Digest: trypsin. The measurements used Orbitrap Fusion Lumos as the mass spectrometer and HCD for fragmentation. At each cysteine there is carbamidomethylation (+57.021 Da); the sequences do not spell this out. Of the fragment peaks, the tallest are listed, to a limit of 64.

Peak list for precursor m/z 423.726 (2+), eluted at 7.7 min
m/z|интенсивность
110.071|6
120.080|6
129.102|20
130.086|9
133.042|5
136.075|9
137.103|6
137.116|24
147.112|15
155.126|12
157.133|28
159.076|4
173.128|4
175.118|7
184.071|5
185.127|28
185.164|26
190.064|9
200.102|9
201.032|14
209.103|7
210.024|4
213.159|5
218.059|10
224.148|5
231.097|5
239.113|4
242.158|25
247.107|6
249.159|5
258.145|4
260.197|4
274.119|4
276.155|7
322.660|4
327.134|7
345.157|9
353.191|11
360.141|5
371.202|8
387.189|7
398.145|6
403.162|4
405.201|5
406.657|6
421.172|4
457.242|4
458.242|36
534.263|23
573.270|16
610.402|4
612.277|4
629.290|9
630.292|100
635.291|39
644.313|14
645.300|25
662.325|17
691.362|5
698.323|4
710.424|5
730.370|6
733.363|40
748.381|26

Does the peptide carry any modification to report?
Yes, the peptide bears a heavy SILAC label on K7.

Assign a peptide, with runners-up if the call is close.
* LAQYESK(+8.01) - near certain

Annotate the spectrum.
733.363 y6 | 458.242 b4-H2O | 157.133 a2 | 185.127 b2 | 645.300 y5-NH3 | 242.158 y2 | 137.116 y1-H2O | 534.263 y4 | 662.325 y5 | 644.313 y5-H2O | 155.126 y1 | 353.191 y3-H2O | 136.075 imm(Y) | 371.202 y3 | 224.148 y2-H2O | 421.172 internal QYE | 403.162 internal QYE-H2O | 322.660 y5-H2O²⁺